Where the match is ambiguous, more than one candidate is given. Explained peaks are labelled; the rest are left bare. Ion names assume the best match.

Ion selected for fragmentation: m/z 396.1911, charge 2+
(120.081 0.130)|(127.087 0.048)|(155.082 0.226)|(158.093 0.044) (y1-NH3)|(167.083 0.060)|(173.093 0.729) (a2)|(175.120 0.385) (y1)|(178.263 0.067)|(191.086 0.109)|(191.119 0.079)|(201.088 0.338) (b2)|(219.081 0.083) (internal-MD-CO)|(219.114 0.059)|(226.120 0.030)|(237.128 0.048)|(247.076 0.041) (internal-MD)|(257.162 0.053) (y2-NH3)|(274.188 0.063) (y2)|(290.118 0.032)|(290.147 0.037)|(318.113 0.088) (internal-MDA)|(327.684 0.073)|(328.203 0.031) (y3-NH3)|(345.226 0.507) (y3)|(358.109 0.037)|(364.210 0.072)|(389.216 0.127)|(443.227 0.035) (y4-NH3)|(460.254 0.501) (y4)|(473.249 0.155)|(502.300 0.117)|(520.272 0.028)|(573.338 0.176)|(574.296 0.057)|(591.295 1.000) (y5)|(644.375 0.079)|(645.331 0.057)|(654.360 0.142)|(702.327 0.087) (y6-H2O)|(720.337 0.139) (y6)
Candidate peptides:
- AEMDAVR, 99%
Modifications: none | Monoisotopic mass: 790.3643 Da | Explained intensity: 67% | Backbone bonds with an ion: 6 of 6 | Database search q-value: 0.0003 | Protein: UDP-N-acetylenolpyruvoylglucosamine reductase (murB, Q2K6C3) | Taxon: Rhizobium etli | Measured neutral mass: 790.368 Da

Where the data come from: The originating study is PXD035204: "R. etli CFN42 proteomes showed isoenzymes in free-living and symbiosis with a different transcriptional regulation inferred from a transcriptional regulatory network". Biological source: Rhizobium etli CFN 42. For digestion, trypsin was used. MS instrument: LTQ | fragmentation: HCD.